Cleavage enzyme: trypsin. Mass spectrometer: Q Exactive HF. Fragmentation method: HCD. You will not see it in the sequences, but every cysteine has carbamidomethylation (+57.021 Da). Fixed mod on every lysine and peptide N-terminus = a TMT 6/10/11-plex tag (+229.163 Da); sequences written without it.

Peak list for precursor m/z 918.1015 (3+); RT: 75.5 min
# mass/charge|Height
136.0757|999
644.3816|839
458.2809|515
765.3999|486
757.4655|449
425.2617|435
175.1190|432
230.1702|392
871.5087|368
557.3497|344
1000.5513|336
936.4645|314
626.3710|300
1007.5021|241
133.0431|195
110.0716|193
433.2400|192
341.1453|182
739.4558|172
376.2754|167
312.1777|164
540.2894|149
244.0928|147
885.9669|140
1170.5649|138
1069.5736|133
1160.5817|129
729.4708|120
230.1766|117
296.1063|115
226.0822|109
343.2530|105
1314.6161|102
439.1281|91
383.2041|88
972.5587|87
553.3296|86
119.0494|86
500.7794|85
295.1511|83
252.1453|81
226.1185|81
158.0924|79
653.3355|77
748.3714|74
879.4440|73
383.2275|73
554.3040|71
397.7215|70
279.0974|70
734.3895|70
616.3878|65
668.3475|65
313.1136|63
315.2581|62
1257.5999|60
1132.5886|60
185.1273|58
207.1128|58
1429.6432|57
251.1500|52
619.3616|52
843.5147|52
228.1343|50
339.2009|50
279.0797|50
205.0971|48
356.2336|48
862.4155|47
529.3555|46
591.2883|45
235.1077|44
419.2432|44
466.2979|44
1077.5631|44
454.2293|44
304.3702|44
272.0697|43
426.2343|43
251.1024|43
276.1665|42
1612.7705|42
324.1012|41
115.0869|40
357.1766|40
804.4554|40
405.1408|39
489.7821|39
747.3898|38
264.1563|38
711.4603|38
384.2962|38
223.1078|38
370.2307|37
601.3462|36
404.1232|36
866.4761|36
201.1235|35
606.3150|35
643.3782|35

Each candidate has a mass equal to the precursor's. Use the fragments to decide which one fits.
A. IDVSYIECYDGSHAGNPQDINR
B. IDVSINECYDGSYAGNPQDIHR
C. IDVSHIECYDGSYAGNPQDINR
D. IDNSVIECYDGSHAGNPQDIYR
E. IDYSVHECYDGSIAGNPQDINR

The answer is B.

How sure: near certain, 99%
Ion assignments: 175.1190 y1, 312.1777 y2, 425.2617 y3, 540.2894 y4, 668.3475 y5, 765.3999 y6, 383.2041 y6++, 879.4440 y7, 936.4645 y8, 1007.5021 y9, 1170.5649 y10, 1257.5999 y11, 1314.6161 y12, 1429.6432 y13, 343.2530 b1, 458.2809 b2, 557.3497 b3, 644.3816 b4, 757.4655 b5, 871.5087 b6, 1000.5513 b7, 1160.5817 b8, 158.0924 y1-NH3, 295.1511 y2-NH3, 747.3898 y6-H2O, 748.3714 y6-NH3, 862.4155 y7-NH3, 626.3710 b4-H2O, 739.4558 b5-H2O, 315.2581 a1, 529.3555 a3, 616.3878 a4, 729.4708 a5, 843.5147 a6, 972.5587 a7, 1132.5886 a8, 201.1235 int(SI), 207.1128 int(YA-CO), 223.1078 int(SY-CO), 226.0822 int(NE-H2O), 226.1185 int(PQ), 228.1343 int(IN), 235.1077 int(YA), 244.0928 int(NE), 251.1024 int(SY), 251.1500 int(IH), 279.0974 int(YD), 296.1063 int(CY-CO), 324.1012 int(CY), 341.1453 int(PQD), 357.1766 int(INE), 404.1232 int(NEC), 439.1281 int(CYD), 454.2293 int(PQDI), 591.2883 int(PQDIH), 110.0716 imm. H, 133.0431 imm. C(cam), 136.0757 imm. Y, 230.1702 intact tag